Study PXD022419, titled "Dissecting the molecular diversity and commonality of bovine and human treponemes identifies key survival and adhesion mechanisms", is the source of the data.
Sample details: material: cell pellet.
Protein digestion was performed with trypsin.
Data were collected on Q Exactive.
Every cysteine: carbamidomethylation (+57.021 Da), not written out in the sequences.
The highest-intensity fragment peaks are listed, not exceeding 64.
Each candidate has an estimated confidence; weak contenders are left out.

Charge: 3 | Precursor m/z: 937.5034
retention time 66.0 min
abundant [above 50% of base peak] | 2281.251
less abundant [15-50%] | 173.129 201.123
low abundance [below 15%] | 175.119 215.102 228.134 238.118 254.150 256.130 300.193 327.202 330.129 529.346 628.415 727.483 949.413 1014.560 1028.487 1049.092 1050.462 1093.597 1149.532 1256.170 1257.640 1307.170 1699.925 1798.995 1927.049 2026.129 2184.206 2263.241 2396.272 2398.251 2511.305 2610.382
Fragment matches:
a2 173.129
y1 175.119
b2 201.123
internal-VD 215.102
internal-VQ 228.134
internal-PSA-H2O 238.118
internal-PSA 256.130
b3 300.193
internal-VQV 327.202
internal-VDD 330.129
y4 529.346
y5 628.415
y6 727.483
y18^2+ 1049.092
y22^2+ 1256.170
y14 1699.925
y15 1798.995
y16 1927.049
y17 2026.129
y19 2184.206
y20-H2O 2263.241
y20 2281.251
y21 2396.272
y22 2511.305
y23 2610.382
Possible identities:
  SLVDDPSAVQVTRTEEENLVVLQLR, 0.99
Molecular formula: C120H204N34O43; Error: +2.2 ppm; Intensity explained: 93%; Cleavages seen: 14 of 24; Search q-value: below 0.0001; Protein match: RNA-binding protein KhpA (khpA, A0A0B7GW64); Residues whose order the peaks leave open: S1-L2, T12-L19, L22-L24